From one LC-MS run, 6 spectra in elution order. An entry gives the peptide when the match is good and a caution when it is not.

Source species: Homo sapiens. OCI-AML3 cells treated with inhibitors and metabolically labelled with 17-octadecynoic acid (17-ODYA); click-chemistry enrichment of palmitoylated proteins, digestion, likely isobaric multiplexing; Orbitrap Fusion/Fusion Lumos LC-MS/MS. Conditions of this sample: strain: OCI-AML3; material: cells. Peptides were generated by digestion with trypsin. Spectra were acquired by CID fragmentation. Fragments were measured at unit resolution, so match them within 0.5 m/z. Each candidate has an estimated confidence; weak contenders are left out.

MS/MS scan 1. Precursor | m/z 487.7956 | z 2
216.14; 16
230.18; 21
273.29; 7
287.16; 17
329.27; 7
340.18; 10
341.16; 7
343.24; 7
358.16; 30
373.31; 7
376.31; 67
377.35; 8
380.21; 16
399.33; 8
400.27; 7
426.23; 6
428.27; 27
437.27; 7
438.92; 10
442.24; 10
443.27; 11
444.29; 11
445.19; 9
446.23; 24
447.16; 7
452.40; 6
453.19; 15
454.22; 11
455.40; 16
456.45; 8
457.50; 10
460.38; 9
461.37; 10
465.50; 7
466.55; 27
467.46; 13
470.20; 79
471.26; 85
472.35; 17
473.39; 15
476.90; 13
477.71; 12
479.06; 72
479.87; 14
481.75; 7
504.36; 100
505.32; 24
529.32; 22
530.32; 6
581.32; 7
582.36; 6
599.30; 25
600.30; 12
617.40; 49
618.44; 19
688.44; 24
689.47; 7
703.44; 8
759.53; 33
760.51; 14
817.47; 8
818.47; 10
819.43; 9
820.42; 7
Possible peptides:
  SQAALQK[+229.1629] (0.99)
Molecular formula: C39[13C]4H76N11[15N]O13
Monoisotopic mass: 973.5759 Da
Bond coverage: 5 of 6
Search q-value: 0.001
Measured neutral mass: 973.577 Da
Marked peaks:
  216.14 b2
  287.16 b3
  340.18 b4-H2O
  358.16 b4
  376.31 y1
  377.35 y1 isotope
  453.19 b5-H2O
  471.26 b5
  472.35 b5 isotope
  479.06 precursor-H2O 2+
  504.36 y2
  505.32 y2 isotope
  581.32 b6-H2O
  599.30 b6
  600.30 b6 isotope
  617.40 y3
  618.44 y3 isotope
  688.44 y4
  689.47 y4 isotope
  759.53 y5
  760.51 y5 isotope

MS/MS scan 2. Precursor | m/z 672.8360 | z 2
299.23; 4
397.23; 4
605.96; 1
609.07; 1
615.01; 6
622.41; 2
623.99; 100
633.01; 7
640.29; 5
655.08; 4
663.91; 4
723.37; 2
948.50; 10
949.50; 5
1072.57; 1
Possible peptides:
  [+229.1629]-S[+79.9663]PQPLGGSHR (0.80)
  other (0.20)
Measured neutral mass: 1343.657 Da
Marked peaks:
  397.23 b1
  622.41 b3
  623.99 precursor-H3PO4 2+
  663.91 precursor-H2O 2+
  723.37 y7
  948.50 y9
  949.50 y9 isotope
  1072.57 b9-H3PO4

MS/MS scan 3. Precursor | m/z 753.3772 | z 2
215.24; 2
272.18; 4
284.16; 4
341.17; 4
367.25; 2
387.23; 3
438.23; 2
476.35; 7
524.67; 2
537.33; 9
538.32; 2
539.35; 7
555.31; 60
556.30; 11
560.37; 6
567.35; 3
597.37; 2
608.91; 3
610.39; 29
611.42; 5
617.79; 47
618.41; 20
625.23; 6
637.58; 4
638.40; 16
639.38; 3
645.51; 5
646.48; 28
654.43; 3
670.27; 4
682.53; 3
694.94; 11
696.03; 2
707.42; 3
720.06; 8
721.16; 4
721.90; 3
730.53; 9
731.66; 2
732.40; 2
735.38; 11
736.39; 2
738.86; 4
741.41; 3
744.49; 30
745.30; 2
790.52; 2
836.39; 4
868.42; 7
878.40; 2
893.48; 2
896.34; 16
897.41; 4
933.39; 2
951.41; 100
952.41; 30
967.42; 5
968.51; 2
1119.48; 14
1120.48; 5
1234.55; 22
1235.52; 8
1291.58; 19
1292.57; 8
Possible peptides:
  [+229.1629]-HTAAPT[+27.9949]DPADGPV (0.85)
  other (0.15)
Molecular formula: C62[13C]4H101N16[15N]O23
Monoisotopic mass: 1504.7361 Da
Bond coverage: 10 of 12
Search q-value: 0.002
Measured neutral mass: 1504.740 Da
Marked peaks:
  215.24 y2
  272.18 y3
  367.25 b1
  387.23 y4
  539.35 b3
  555.31 y6
  556.30 y6 isotope
  610.39 b4
  611.42 b4 isotope
  617.79 b10 2+
  646.48 b11 2+
  670.27 y7
  694.94 b12 2+
  707.42 b5
  744.49 precursor-H2O 2+
  836.39 b6
  878.40 y9-H2O
  896.34 y9
  897.41 y9 isotope
  933.39 b7-H2O
  951.41 b7
  952.41 b7 isotope
  967.42 y10
  968.51 y10 isotope
  1119.48 b9
  1120.48 b9 isotope
  1234.55 b10
  1235.52 b10 isotope
  1291.58 b11
  1292.57 b11 isotope

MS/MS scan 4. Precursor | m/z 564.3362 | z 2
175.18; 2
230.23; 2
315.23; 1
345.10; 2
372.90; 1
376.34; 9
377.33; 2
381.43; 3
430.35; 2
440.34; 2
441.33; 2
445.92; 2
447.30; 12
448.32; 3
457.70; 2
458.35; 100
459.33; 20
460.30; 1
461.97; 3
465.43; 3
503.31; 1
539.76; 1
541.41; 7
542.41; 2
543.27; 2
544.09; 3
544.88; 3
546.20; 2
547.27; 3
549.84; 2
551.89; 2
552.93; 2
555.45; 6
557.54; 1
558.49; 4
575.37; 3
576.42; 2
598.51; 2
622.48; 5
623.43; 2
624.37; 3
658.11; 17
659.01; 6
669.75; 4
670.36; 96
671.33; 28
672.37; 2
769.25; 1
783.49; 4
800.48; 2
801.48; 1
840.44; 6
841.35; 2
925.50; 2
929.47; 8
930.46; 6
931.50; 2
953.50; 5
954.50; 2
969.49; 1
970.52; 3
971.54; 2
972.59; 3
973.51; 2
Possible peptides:
  [+229.1629]-S[+27.9949]LPDLGLR (0.50)
  other (0.50)
Measured neutral mass: 1126.658 Da
Marked peaks:
  175.18 y1
  430.35 a2
  441.33 y4-NH3
  458.35 y4
  459.33 y4 isotope
  670.36 y6
  671.33 y6 isotope
  840.44 b6
  841.35 b6 isotope
  953.50 b7
  954.50 b7 isotope

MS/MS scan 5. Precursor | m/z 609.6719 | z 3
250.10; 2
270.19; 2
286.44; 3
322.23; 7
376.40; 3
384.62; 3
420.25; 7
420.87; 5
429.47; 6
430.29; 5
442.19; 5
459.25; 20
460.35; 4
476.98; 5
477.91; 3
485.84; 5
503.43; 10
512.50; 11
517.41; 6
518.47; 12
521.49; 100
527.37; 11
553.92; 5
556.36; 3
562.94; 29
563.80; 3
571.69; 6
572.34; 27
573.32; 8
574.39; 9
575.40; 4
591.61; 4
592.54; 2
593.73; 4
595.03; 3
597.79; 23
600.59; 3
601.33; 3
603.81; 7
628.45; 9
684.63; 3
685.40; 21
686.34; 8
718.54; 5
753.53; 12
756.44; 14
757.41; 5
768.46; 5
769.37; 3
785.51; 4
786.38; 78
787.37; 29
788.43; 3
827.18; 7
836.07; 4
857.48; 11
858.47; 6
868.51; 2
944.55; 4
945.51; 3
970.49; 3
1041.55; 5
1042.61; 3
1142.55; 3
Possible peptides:
  [+229.1629]-SLSGPDPSTAILHFR (0.99)
Molecular formula: C79[13C]4H132N21[15N]O24
Monoisotopic mass: 1825.9889 Da
Bond coverage: 10 of 14
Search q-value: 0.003
Measured neutral mass: 1825.994 Da
Marked peaks:
  322.23 y2
  429.47 y7 2+
  459.25 y3
  460.35 y3 isotope
  485.84 b8 2+
  512.50 y9-H2O 2+
  517.41 b3
  521.49 y9 2+
  527.37 b9-H2O 2+
  556.36 b4-H2O
  562.94 b10-H2O 2+
  572.34 y4
  573.32 y4 isotope
  574.39 b4
  575.40 b4 isotope
  628.45 b11 2+
  685.40 y5
  686.34 y5 isotope
  753.53 b13 2+
  756.44 y6
  757.41 y6 isotope
  768.46 b6-H2O
  769.37 b6-H2O isotope
  786.38 b6
  787.37 b6 isotope
  857.48 y7
  858.47 y7 isotope
  944.55 y8
  945.51 y8 isotope
  970.49 b8
  1041.55 y9
  1042.61 y9 isotope
  1142.55 b10

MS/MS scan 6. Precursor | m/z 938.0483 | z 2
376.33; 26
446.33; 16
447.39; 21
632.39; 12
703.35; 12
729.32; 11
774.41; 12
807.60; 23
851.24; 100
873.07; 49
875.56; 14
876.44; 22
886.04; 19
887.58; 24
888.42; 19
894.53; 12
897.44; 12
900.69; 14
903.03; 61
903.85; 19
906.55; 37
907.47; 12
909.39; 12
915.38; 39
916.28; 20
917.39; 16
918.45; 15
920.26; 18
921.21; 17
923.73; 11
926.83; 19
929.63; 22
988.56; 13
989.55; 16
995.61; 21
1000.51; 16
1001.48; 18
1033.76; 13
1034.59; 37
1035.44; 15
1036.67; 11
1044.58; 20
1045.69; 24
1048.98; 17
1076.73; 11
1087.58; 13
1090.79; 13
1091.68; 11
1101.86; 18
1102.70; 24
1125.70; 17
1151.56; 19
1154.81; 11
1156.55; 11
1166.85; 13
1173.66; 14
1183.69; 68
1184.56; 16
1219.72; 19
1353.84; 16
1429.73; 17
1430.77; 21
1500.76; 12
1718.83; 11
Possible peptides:
  [+229.1629]-TDEQALLSS[+27.9949]ILAK[+229.1629] (0.35)
  other (0.65)
Measured neutral mass: 1874.082 Da
Marked peaks:
  376.33 y1
  446.33 b2
  447.39 y2
  703.35 b4
  774.41 b5
  875.56 y6
  887.58 b6
  988.56 y7
  1000.51 b7
  1087.58 b8
  1101.86 y8
  1154.81 y9-H2O
  1429.73 y11